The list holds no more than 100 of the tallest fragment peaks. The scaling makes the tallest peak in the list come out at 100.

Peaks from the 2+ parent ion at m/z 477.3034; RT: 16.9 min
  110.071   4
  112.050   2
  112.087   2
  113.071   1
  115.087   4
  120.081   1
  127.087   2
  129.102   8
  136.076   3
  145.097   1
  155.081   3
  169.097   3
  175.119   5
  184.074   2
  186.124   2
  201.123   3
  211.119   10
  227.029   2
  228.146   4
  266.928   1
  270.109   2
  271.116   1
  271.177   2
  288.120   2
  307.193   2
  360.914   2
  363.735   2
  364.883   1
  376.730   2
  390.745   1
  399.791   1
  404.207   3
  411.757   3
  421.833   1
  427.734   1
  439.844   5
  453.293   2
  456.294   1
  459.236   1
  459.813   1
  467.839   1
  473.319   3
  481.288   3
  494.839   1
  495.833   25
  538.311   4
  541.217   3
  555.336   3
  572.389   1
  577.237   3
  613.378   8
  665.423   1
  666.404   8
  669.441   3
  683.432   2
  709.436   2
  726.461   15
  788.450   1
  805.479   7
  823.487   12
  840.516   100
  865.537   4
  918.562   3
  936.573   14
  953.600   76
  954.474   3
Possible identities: {"ARGPVGKRL": "very high"}
Modified residues: none; Precursor mass error: -0.8 ppm; Explained intensity: 37%; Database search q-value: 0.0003; Neutral mass: 952.592 Da
Fragment matches: {"imm(R-NH3)": 112.087, "b2-NH3": 211.119, "b2": 228.146, "y2-NH3": 271.177, "y7 2+": 363.735, "b8 2+": 411.757, "a5": 453.293, "y4-NH3": 456.294, "y4": 473.319, "b5": 481.288, "b6": 538.311, "y5": 572.389, "b7": 666.404, "y6": 669.441, "y7-NH3": 709.436, "y7": 726.461, "b8-NH3": 805.479, "y8-NH3": 865.537, "p": 953.600}

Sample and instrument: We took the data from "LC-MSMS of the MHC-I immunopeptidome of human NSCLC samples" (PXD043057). The sample was taken from Homo sapiens. Enzyme field: none; sample not digested. Instrument of acquisition: orbitrap.